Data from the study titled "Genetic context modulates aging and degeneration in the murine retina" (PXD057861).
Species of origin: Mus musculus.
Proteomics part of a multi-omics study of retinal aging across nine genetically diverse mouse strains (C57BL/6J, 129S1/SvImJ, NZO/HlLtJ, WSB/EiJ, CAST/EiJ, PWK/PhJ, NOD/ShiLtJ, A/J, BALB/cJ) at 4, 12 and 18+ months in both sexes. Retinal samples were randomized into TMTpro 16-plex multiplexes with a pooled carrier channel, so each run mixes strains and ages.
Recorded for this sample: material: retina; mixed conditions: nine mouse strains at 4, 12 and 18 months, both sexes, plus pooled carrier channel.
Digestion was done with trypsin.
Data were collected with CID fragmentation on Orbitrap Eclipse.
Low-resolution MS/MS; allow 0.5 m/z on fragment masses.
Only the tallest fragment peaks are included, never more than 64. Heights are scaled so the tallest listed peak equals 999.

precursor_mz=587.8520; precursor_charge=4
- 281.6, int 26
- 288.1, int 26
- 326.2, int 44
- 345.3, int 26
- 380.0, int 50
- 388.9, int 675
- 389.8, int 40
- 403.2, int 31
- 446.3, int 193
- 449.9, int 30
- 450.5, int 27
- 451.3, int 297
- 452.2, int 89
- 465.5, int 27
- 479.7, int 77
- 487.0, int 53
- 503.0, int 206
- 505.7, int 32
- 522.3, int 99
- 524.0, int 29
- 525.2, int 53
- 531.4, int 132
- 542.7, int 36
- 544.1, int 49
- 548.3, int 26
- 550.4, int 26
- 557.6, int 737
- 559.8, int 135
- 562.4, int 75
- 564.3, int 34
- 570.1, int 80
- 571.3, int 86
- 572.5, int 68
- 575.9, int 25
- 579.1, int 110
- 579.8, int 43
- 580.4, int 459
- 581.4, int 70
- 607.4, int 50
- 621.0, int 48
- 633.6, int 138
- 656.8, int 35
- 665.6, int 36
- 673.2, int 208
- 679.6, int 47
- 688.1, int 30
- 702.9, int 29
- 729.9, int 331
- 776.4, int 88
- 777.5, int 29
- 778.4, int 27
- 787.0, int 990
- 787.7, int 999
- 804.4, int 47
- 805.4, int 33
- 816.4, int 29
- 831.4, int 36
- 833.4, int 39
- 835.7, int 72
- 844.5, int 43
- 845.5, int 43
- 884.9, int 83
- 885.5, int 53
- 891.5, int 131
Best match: (+304.21)-GRDLAILLGMLDPVEK(+304.21) (confidence 99%)
PTMs: a TMTpro tag on the N-terminus and a TMTpro tag on K16 | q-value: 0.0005 | Order not fixed by the main ion series: G1-L7, G9-M10, P13-V14
Peaks accounted for:
* 451.3 = y1
* 580.4 = y2
* 776.4 = y4
* 388.9 = y4(2+)
* 891.5 = y5
* 446.3 = y5(2+)
* 503.0 = y6(2+)
* 522.3 = b7(2+)
* 579.1 = b8(2+)
* 673.2 = b10(2+)
* 729.9 = b11(2+)
* 787.0 = b12(2+)
* 884.9 = b14(2+)
* 452.2 = y1 M+1
* 581.4 = y2 M+1
* 777.5 = y4 M+1